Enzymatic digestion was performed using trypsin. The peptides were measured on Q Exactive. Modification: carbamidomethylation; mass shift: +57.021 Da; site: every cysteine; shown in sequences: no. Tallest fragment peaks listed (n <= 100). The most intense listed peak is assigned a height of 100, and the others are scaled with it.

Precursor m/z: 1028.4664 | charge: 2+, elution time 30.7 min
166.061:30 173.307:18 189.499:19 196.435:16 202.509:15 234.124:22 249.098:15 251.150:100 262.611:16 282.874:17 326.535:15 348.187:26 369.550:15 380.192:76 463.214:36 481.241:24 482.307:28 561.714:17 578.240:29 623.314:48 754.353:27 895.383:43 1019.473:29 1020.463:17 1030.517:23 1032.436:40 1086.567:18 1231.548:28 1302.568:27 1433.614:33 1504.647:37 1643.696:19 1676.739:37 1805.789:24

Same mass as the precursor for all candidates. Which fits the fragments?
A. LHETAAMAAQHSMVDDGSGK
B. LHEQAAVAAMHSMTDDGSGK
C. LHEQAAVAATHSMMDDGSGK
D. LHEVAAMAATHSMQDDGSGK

Choice A (LHETAAMAAQHSMVDDGSGK).

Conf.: 0.99
Matched peaks:
- 251.150: b_2
- 348.187: y_4
- 380.192: b_3
- 463.214: y_5
- 481.241: b_4
- 578.240: y_6
- 623.314: b_6
- 754.353: b_7
- 895.383: y_9
- 1032.436: y_10
- 1231.548: y_12
- 1302.568: y_13
- 1433.614: y_14
- 1504.647: y_15
- 1676.739: y_17
- 1805.789: y_18